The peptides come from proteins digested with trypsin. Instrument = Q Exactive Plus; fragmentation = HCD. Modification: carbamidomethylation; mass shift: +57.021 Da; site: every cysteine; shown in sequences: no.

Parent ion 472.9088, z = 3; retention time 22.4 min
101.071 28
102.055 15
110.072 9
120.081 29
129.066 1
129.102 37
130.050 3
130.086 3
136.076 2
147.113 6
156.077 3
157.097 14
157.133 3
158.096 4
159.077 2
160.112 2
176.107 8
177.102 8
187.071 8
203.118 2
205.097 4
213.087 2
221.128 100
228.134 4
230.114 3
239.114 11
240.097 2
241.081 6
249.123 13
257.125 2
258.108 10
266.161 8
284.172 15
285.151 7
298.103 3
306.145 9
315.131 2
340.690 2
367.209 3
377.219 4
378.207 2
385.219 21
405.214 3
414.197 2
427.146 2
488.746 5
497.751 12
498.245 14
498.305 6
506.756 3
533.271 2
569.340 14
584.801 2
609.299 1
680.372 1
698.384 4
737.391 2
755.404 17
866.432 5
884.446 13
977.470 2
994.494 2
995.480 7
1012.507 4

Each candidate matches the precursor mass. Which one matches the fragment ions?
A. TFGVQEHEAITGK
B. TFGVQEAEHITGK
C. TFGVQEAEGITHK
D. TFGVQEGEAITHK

D, i.e. TFGVQEGEAITHK. Counting the matched b and y ions gives 11 for A, 11 for B, 14 for C and 16 for D.

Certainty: confident
Peaks accounted for: 221.128 (a2); 129.102 (y1-H2O); 120.081 (F immonium); 101.071 (Q immonium); 385.219 (y3); 755.404 (y7); 284.172 (y2); 102.055 (E immonium); 498.245 (y9-NH3 2+); 569.340 (y5); 157.097 (GV internal); 249.123 (b2); 884.446 (y8); 497.751 (y9-H2O 2+); 239.114 (TH internal); 258.108 (QE internal); 306.145 (b3); 110.072 (H immonium); 187.071 (EG internal); 177.102 (FG-CO internal); 266.161 (y2-H2O); 995.480 (y9-NH3); 147.113 (y1); 498.305 (y4); 866.432 (y8-H2O); 205.097 (FG internal); 698.384 (y6); 377.219 (a4); 1012.507 (y9); 228.134 (VQ internal); 130.086 (y1-NH3); 405.214 (b4); 367.209 (y3-H2O); 230.114 (QE-CO internal); 506.756 (y9 2+); 584.801 (y11 2+); 240.097 (QE-H2O internal); 340.690 (y6-H2O 2+); 159.077 (EG-CO internal); 378.207 (y7 2+); 737.391 (y7-H2O); 533.271 (b5); 315.131 (QEG internal); 994.494 (y9-H2O); 414.197 (GVQE internal); 680.372 (y6-H2O)